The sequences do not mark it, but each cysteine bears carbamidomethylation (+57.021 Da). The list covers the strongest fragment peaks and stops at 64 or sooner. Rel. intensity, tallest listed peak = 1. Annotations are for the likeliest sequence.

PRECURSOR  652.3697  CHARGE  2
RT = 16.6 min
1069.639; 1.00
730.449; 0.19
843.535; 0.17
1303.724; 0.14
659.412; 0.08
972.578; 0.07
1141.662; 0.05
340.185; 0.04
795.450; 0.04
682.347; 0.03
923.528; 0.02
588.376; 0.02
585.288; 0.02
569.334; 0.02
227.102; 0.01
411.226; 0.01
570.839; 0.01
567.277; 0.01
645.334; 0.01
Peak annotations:
- internal-PE, 227.102
- internal-APEI, 411.226
- y11^2, 570.839
- y5, 588.376
- b6, 645.334
- y6, 659.412
- y7, 730.449
- y8, 843.535
- y9, 972.578
- y10, 1069.639
First choice: YAPEIAAEAIKK [very high]
PTMs: none; Elemental formula: C60H98N14O18; Intensity explained: 81%; Backbone bonds with an ion: 7 of 11; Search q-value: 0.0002; Measured neutral mass: 1302.725 Da

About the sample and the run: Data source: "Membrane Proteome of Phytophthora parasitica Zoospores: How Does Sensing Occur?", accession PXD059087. The analysed material came from Phytophthora nicotianae. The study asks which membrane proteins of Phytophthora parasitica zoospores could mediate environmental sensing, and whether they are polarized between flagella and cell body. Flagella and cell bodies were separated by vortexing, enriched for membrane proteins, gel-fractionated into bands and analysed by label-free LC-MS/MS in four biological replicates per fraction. Proteolytic enzyme: trypsin. Which instrument? timsTOF Pro.